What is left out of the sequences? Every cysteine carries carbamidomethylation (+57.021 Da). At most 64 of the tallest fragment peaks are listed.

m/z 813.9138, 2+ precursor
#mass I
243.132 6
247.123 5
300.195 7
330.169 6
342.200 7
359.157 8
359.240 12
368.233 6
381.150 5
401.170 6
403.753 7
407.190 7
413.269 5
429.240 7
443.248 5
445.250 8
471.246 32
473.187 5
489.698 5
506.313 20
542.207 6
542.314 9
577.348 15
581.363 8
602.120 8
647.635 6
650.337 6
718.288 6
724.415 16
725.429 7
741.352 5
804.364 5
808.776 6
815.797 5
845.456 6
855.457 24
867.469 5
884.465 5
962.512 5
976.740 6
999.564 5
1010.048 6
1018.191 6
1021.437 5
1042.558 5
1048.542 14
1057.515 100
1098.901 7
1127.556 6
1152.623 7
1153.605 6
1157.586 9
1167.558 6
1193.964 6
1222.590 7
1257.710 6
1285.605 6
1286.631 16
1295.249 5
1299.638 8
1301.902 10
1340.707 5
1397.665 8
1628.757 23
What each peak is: 342.200: b3+, 359.240: y3+, 443.248: a4+, 471.246: b4+, 506.313: y4+, 577.348: y5+, 724.415: y6+, 855.457: y7+, 1057.515: y9+
Suggested sequence: VIEEVSDMFAFIAR
Conf.: near certain, 99%
Lower-ranked matches: none in contention
Mods: none | Formula: C74H115N17O22S | Calculated mass: 1625.8123 Da | Intensity explained: 38% | Bonds covered: 8 of 13 | Measured neutral mass: 1625.813 Da | Order taken from the database: V1-E3, S6-D7, I12-R14

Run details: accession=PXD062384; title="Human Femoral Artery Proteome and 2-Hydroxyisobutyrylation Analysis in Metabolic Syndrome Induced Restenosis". Species of origin: Homo sapiens. Digest: trypsin. The instrument in this experiment was timsTOF Pro. Fragment m/z values are singly charged equivalents where a charge could be assigned, and as recorded otherwise.